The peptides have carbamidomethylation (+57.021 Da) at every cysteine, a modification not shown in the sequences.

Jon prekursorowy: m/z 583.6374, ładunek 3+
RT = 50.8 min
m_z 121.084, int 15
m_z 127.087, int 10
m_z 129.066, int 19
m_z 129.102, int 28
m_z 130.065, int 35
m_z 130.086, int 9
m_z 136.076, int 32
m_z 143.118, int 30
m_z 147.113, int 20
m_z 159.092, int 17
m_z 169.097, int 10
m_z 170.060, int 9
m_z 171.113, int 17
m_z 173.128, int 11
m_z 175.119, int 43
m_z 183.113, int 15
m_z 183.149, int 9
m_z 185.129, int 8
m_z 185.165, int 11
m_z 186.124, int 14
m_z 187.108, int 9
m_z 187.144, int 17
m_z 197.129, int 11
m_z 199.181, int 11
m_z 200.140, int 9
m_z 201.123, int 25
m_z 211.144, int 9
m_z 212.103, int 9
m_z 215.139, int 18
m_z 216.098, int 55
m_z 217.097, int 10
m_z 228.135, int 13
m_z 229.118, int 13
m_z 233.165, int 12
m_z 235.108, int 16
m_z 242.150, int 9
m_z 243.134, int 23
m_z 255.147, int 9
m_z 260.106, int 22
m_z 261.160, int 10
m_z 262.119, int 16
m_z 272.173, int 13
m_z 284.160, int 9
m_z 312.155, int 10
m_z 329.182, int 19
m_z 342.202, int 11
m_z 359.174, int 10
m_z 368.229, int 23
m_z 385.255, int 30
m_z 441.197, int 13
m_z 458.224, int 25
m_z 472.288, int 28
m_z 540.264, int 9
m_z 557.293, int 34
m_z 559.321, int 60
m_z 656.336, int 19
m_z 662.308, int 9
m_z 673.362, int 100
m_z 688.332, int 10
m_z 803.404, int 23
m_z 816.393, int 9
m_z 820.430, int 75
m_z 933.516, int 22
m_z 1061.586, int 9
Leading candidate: TNLEVMQIFNSSPIR (0.99)
Mods: none | Theoretical neutral mass: 1747.8927 Da | Share of listed intensity explained: 64% | Bond coverage: 12 of 14 | Protein: Phosphate acetyltransferase (pta, B6EI60) | Location: 201-215 | Residues whose order the peaks leave open: T1-N2, P13-I14
Labelled peaks:
673.36  y6
820.43  y7
559.32  y5
216.10  b2
175.12  y1
557.29  b5
385.26  y3
472.29  y4
201.12  internal-EV-CO
458.22  b4
368.23  y3-NH3
243.13  internal-LE
803.40  y7-NH3
933.52  y8
260.11  internal-MQ
656.34  y6-NH3
329.18  b3
215.14  internal-LE-CO
262.12  internal-FN
441.20  b4-NH3
229.12  internal-EV
228.14  y4-NH3(2+)
233.17  internal-IF-CO
342.20  internal-LEV
312.16  b3-NH3
359.17  internal-VMQ
688.33  b6
261.16  internal-IF
242.15  internal-QI
211.14  internal-PI
540.26  b5-NH3
183.15  internal-PI-CO
816.39  b7

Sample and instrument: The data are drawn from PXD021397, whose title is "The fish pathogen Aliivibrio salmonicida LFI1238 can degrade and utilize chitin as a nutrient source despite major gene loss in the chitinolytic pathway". Source organism: Aliivibrio salmonicida LFI1238. Digestion: trypsin. Fragment spectra were generated by HCD and measured on Q Exactive.